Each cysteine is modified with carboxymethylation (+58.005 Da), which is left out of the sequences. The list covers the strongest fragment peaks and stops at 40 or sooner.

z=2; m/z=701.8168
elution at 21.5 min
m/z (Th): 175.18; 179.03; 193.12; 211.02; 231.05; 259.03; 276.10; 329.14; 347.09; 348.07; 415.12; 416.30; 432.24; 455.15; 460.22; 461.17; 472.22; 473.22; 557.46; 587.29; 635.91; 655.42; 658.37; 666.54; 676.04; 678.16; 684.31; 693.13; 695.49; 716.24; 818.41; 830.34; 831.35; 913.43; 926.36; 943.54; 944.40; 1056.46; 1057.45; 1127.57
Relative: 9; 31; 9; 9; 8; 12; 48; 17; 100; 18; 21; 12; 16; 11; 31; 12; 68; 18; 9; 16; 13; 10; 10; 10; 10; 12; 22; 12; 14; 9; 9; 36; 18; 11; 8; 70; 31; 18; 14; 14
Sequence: CNAIINEDPNNK
How sure: secure, 99%
PTMs: only the fixed ones | Theoretical neutral mass: 1401.6194 Da | Explained intensity: 71% | Bond coverage: 7 of 11 | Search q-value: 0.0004 | Taxon: Mus musculus | Residues whose order the peaks leave open: C1-N2, P9-K12
Fragment annotation:
259.03 → b2-NH3
276.10 → b2
329.14 → b3-H2O
347.09 → b3
432.24 → a4
455.15 → y4-NH3
460.22 → b4
461.17 → b4 isotope
472.22 → y4
473.22 → y4 isotope
587.29 → y5
693.13 → p-H2O^2
716.24 → y6
830.34 → y7
831.35 → y7 isotope
913.43 → b8-H2O
943.54 → y8
944.40 → y8 isotope
1056.46 → y9
1057.45 → y9 isotope
1127.57 → y10

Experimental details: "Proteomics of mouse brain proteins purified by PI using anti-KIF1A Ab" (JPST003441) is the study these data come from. Organism of origin: Mus musculus. Conditions of this sample: material: brain; treatment: pull-down with anti-KIF1A antibody. Proteolysis: trypsin. These are HCD spectra acquired on Orbitrap Fusion Lumos. Fragments were measured at unit resolution, so match them within 0.5 m/z.